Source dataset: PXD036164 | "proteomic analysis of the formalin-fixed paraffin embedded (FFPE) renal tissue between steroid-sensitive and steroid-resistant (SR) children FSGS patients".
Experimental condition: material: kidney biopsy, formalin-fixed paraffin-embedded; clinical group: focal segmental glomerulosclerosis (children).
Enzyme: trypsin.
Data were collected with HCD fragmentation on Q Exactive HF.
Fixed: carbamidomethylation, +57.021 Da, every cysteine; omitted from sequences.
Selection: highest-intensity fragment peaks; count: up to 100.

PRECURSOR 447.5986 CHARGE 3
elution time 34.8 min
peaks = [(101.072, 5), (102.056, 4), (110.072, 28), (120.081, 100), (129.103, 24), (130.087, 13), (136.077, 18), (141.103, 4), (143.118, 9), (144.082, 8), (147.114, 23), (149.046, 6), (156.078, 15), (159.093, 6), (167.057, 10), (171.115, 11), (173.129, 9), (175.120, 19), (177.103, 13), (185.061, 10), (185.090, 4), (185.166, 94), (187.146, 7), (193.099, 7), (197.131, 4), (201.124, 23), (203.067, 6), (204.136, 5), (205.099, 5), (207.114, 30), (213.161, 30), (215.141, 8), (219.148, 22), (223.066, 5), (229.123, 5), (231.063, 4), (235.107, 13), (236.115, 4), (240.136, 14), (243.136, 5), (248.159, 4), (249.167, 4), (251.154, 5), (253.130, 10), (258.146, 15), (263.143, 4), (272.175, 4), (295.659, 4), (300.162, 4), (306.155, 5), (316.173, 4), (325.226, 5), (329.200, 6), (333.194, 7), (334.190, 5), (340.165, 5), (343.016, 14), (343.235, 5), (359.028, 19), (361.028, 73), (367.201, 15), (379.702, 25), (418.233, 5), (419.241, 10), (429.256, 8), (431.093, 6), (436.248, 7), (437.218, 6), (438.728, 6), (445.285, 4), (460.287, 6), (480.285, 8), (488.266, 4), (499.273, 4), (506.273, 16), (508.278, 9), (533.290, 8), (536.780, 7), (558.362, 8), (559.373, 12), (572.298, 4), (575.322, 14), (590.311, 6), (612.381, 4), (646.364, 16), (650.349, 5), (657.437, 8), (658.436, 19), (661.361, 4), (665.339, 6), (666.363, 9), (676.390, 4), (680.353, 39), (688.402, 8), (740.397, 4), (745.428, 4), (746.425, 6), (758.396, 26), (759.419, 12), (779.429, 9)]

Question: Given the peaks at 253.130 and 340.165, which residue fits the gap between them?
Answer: Gap: 87.035 | Match: serine (S) | Residue mass: 87.032

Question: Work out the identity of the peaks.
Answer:
m/z 156.078: y1+ +H
m/z 253.130: y2+ +P
m/z 340.165: y3+ +S
m/z 590.311: y5+ +HL
m/z 295.659: y5++
m/z 758.396: y7+ +PA
m/z 379.702: y7++
m/z 436.248: y8++ +L
m/z 508.278: y10++ +GS
m/z 213.161: b2+ +LV
m/z 572.298: y5-H2O+
m/z 740.397: y7-H2O+
m/z 499.273: y10-H2O++
m/z 185.166: a2+
m/z 240.136: int(IGS-H2O)
m/z 258.146: int(IGS)
m/z 419.241: int(LPAH)
m/z 506.273: int(PAHLS)
m/z 110.072: H immonium

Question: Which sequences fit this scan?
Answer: {"LVIGSLPAHLSPH": "very strong"}

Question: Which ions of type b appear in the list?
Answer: b2.

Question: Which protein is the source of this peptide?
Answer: E3 ubiquitin-protein ligase ZNRF2 (ZNRF2, Q8NHG8), residues 141 to 153.